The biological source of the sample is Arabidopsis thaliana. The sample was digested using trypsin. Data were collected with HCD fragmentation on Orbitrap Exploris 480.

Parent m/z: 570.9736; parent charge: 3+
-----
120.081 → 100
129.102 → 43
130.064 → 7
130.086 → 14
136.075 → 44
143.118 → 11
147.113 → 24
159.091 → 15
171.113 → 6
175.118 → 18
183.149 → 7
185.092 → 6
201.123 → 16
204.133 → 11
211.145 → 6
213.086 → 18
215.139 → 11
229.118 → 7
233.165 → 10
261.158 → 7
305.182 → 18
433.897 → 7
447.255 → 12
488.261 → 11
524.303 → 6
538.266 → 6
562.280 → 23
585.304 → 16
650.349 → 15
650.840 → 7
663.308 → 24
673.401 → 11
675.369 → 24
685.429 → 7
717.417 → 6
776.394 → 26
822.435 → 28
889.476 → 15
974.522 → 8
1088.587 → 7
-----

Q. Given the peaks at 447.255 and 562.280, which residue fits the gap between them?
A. The separation is 115.025, consistent with aspartate (D) at residue mass 115.027.

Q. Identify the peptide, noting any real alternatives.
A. KQGFSDILFLDAATGK, probability 0.99

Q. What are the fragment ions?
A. 147.113 y1 | 204.133 y2 | 305.182 y3 | 447.255 y5 | 562.280 y6 | 675.369 y7 | 822.435 y8 | 663.308 b6 | 776.394 b7 | 889.476 b8 | 129.102 y1-H2O | 130.086 y1-NH3 | 120.081 b2-H2O^2 | 201.123 internal DI-CO | 229.118 internal DI | 233.165 internal LF-CO | 261.158 internal LF